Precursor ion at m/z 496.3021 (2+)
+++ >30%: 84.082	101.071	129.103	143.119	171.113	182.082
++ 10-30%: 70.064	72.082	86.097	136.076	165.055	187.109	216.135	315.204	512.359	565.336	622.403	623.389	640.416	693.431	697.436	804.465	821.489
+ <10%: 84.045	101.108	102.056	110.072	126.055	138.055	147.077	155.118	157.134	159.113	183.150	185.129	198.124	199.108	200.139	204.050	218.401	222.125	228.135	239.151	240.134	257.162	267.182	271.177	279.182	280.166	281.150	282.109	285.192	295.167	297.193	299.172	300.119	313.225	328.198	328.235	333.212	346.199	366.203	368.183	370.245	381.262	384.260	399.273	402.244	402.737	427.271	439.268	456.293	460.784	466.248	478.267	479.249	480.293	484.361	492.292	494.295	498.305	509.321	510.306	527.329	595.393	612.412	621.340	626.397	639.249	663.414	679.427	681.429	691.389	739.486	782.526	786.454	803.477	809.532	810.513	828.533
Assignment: AVQKAKALY, probability 0.99
Mods: none
Elemental formula: C46H78N12O12
Precursor mass error: +3.5 ppm
Intensity explained: 59%
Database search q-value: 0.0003
Protein match: Neprilysin (MME, P08473)
Protein positions: 132-140
Order not fixed by the main ion series: none
Ion assignments: 182.082: y1 | 295.167: y2 | 366.203: y3 | 494.295: y4 | 565.336: y5 | 693.431: y6 | 821.489: y7 | 460.784: y8^2 | 171.113: b2 | 299.172: b3 | 427.271: b4 | 498.305: b5 | 626.397: b6 | 697.436: b7 | 804.465: y7-17 | 402.737: y7-17^2 | 480.293: b5-18 | 679.427: b7-18 | 143.119: a2 | 271.177: a3 | 399.273: a4 | 157.134: int. AL-28 | 185.129: int. AL | 200.139: int. KA | 228.135: int. VQ | 257.162: int. QK | 313.225: int. KAL | 328.198: int. QKA | 328.235: int. KAK | 384.260: int. AKAL | 456.293: int. QKAK | 72.082: imm(V) | 84.045: imm(Q-17) | 84.082: imm(K-17) | 86.097: imm(L/I) | 101.071: imm(Q) | 101.108: imm(K) | 136.076: imm(Y)

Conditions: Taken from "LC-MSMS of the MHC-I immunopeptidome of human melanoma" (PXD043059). Biological source: Homo sapiens. No protease digestion was performed before the peptides were measured. The experiment used orbitrap as its mass spectrometer.